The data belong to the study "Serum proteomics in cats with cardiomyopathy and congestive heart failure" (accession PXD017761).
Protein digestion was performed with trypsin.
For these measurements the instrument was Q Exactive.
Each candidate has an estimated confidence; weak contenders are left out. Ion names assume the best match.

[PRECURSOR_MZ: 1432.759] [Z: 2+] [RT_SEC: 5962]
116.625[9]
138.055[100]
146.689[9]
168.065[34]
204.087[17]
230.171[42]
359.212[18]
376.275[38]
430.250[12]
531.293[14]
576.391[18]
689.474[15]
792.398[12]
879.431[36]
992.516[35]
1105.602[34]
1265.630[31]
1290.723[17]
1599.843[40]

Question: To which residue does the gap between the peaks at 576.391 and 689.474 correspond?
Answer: The gap comes to 113.083. The residue that fits is leucine or isoleucine (L/I), residue mass 113.084.

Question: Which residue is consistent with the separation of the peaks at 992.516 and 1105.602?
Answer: Here the gap is 113.086, a match for leucine or isoleucine (L/I) with its residue mass of 113.084.

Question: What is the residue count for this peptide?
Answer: 22 residues long.

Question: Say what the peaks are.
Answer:
230.171: whole tag
359.212: b1
376.275: y1
430.250: b2
531.293: b3
576.391: y3
689.474: y4
792.398: b5
879.431: b6
992.516: b7
1105.602: b8
1265.630: b9
1290.723: y10
1599.843: y13

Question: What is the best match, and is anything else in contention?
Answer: (+229.16)-EATFNSLLC(+57.02)PPDTGVSEQLSLK(+229.16) - 99%